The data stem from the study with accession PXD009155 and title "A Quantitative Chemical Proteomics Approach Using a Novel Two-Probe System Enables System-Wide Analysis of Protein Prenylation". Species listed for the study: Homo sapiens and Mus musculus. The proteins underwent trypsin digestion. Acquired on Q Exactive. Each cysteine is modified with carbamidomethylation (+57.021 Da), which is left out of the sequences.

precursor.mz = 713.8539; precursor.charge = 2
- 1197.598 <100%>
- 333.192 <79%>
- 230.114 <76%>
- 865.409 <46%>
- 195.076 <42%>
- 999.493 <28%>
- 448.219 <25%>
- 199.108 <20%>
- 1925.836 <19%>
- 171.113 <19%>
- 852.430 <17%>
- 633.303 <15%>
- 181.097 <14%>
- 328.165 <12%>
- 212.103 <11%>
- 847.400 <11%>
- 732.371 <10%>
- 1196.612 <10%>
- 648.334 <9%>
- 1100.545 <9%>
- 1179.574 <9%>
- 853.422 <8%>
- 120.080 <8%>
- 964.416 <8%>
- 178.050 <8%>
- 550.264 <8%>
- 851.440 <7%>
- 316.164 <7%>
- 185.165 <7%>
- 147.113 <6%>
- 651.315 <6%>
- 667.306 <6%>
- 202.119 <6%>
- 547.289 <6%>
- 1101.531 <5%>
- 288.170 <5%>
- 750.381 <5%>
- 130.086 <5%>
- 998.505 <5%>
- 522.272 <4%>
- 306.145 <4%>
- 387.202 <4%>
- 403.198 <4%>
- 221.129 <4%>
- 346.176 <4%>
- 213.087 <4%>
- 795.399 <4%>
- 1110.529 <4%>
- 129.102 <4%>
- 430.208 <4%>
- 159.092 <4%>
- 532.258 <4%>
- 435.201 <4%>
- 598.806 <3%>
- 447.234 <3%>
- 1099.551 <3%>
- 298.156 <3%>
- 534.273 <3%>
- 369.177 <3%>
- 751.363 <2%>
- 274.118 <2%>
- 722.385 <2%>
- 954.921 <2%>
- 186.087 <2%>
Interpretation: TQPTFGFTVN(deam)WK - 0.99
Elemental formula: C68H95N15O19 | Error: +0.3 ppm | Protein: Avidin (AVD, P02701) | Location: 84-95 | Species: Gallus gallus | Measured neutral mass: 1425.693 Da
Fragment ions: 120.080 -> F immonium, 129.102 -> y1-H2O, 130.086 -> y1-NH3, 147.113 -> y1, 159.092 -> W immonium, 171.113 -> int(PT-CO), 181.097 -> int(PT-H2O), 199.108 -> int(PT), 202.119 -> a2, 212.103 -> b2-H2O, 213.087 -> b2-NH3, 230.114 -> b2, 306.145 -> int(TFG), 316.164 -> y2-NH3, 328.165 -> int(PTF-H2O), 333.192 -> y2, 346.176 -> int(PTF), 403.198 -> int(PTFG), 430.208 -> y3-H2O, 448.219 -> y3, 547.289 -> y4, 550.264 -> int(PTFGF), 648.334 -> y5, 651.315 -> int(PTFGFT), 795.399 -> y6, 852.430 -> y7, 999.493 -> y8, 1100.545 -> y9, 1179.574 -> y10-H2O, 1197.598 -> y10